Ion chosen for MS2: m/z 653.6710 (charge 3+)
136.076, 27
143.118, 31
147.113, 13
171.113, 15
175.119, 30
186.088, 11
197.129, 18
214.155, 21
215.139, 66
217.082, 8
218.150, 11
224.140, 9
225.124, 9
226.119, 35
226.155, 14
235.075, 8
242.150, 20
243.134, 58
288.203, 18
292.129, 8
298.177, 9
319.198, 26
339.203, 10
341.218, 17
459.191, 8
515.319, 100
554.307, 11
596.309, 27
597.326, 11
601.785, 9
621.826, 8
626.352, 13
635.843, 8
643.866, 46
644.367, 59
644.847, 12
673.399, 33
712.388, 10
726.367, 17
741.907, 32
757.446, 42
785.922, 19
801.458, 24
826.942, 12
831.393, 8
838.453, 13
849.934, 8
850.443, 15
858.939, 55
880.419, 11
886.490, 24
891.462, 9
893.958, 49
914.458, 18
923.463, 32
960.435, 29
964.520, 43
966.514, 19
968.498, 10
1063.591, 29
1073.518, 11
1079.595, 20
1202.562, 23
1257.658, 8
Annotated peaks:
- 147.113: y1
- 218.150: y2
- 319.198: y3
- 515.319: y5
- 644.367: y6
- 757.446: y7
- 886.490: y8
- 1257.658: y11
- 741.907: y13 2+
- 858.939: y15 2+
- 923.463: y16 2+
- 243.134: b2
- 831.393: b7
- 960.435: b8
- 1073.518: b9
- 1202.562: b10
- 601.785: b10 2+
- 626.352: y6-H2O
- 826.942: y15-CH4SO 2+
- 849.934: y15-H2O 2+
- 891.462: y16-CH4SO 2+
- 914.458: y16-H2O 2+
- 225.124: b2-H2O
- 459.191: b4-H2O
- 215.139: a2
- 197.129: int PV
- 217.082: int ES
- 226.155: int PK
- 235.075: int SM(+15.99)
- 298.177: int PVT
- 597.326: int PKEEL
- 726.367: int PKEELE
- 850.443: y15-H2O 2+ isotope
Peptide matches:
1. IESM(+15.99)PKEELELEPVTAK [99%]
Modifications: oxidation on M4
Molecular formula: C85H143N19O31S
Monoisotopic mass: 1957.9918 Da
Mass error: -0.3 ppm
Matched intensity: 55%
Bond coverage: 13 of 16
Source protein: Homeotic protein female sterile (fs(1)h, P13709)
Taxon: Drosophila melanogaster
Measured neutral mass: 1957.991 Da
Order not shown by the fragments: S3-M4, P5-K6, P13-V14

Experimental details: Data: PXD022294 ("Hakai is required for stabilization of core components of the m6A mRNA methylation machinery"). This one is from Drosophila melanogaster. Recorded for this sample: strain: S2R+; material: cells; genotype: control knockdown (lacZ dsRNA). Proteins were subjected to digestion with trypsin. The measurements used Q Exactive Plus as the mass spectrometer and HCD for fragmentation.